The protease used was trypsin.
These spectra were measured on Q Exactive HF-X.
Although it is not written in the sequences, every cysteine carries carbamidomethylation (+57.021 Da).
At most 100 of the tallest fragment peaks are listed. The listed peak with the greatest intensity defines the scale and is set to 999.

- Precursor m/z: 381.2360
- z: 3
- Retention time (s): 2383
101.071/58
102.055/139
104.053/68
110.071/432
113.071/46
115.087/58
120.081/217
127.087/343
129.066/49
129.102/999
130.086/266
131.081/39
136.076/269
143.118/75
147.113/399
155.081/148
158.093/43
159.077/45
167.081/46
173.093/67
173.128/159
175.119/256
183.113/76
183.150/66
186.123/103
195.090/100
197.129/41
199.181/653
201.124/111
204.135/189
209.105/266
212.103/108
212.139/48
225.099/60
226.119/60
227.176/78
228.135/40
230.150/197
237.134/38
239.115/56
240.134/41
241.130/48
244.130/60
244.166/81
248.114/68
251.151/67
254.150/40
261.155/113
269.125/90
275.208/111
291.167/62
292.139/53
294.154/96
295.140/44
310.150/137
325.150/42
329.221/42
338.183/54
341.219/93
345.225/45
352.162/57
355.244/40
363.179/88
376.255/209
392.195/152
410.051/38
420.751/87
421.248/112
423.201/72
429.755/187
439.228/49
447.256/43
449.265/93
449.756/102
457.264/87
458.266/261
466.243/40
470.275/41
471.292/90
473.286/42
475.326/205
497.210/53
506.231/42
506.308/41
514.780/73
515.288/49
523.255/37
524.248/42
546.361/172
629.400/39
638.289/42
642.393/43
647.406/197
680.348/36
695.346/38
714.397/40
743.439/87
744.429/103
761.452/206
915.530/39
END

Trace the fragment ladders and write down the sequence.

The neutral mass calculated from the precursor m/z 381.2360 and charge 3+ is 1140.686 Da.

Here is the y series, read from the C-terminus and starting from water plus a proton (19.018):
y1 147.113: +128.095 = K
y2 275.208: +128.095 = K
y3 376.255: +101.047 = T
y4 475.326: +99.071 = V
y5 546.361: +71.035 = A
y6 647.406: +101.045 = T
y7 761.452: +114.046 = N
y9 915.530: +154.078 = a gap that could be G + P
MH+ exceeds the last y ion by 226.16, corresponding to a mass that would fit L/I + L/I

These singly charged ions give only part of the sequence: (226.16 Da)(154.078 Da)NTAVTKK.

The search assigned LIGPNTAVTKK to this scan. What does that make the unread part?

LI weighs 226.168, for the gap of 226.16.
GP weighs 154.074, for the gap of 154.078.
Total: 1140.687 Da calculated, 1140.686 Da from the precursor.

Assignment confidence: 0.99
Peak annotations: y(1)-H2O = 129.10 | a(2) = 199.18 | y(1) = 147.11 | y(1)-NH3 = 130.09 | y(9)²⁺ = 458.27 | y(3) = 376.26 | y(7) = 761.45 | y(4) = 475.33 | y(6) = 647.41 | y(8)²⁺ = 429.76 | y(5) = 546.36 | y(8)-NH3²⁺ = 421.25 | y(2) = 275.21 | y(7)-NH3 = 744.43 | y(9)-NH3²⁺ = 449.76 | y(9)-H2O²⁺ = 449.27 | int. GPN = 269.13 | y(8)-H2O²⁺ = 420.75 | y(7)-H2O = 743.44 | b(2) = 227.18 | int. VTK = 329.22 | y(9) = 915.53 | y(6)-H2O = 629.40
Likely co-fragmented peptide: HGVETNLGMGK (3+, m/z 381.52): b(2) = 195.09 | y(2) = 204.14 | b(3) = 294.15 | y(4) = 392.20 | b(4) = 423.20 | b(5) = 524.25 | b(6) = 638.29